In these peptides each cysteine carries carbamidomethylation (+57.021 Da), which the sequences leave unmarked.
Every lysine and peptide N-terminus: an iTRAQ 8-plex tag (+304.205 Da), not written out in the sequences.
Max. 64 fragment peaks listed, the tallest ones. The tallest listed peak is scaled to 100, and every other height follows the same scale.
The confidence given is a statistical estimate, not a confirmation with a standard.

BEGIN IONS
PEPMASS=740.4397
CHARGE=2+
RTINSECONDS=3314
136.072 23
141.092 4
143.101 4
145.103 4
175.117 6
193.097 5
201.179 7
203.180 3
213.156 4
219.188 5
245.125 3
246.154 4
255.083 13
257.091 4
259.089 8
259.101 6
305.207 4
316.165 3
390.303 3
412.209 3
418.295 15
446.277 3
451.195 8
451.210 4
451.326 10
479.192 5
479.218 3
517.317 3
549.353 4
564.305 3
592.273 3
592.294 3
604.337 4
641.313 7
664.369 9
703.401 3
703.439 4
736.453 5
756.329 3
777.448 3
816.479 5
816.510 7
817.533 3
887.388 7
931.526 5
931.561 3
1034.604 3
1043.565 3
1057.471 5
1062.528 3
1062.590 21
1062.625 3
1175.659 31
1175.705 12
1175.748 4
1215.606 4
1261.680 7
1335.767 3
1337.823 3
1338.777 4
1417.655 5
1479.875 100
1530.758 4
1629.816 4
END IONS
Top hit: LMDIVSAIASR, 0.90
Modified residues: only the fixed ones; Monoisotopic mass: 1478.8434 Da; Explained intensity: 15%; Backbone bonds with an ion: 8 of 10; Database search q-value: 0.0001; Observed mass: 1478.865 Da; Order taken from the database: I8-S10
Identified fragments:
y1	175.117
y2-NH3	245.125
y3-NH3	316.165
a1	390.303
b1	418.295
y4	446.277
y5	517.317
y6	604.337
b3	664.369
y7	703.401
b4	777.448
y8	816.479
y9	931.526
b7	1034.604

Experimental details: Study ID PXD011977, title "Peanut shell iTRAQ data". The biological material was derived from Arachis hypogaea. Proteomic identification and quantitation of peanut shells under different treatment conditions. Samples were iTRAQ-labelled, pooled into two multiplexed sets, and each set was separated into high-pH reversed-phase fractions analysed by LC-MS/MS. Experimental condition: run type: fraction series; material: shell; extract: high-pH reversed-phase peptide fraction; itraq channels: mixed treatment conditions. Cleaved with trypsin. The mass spectrometer used for acquisition was TripleTOF 5600.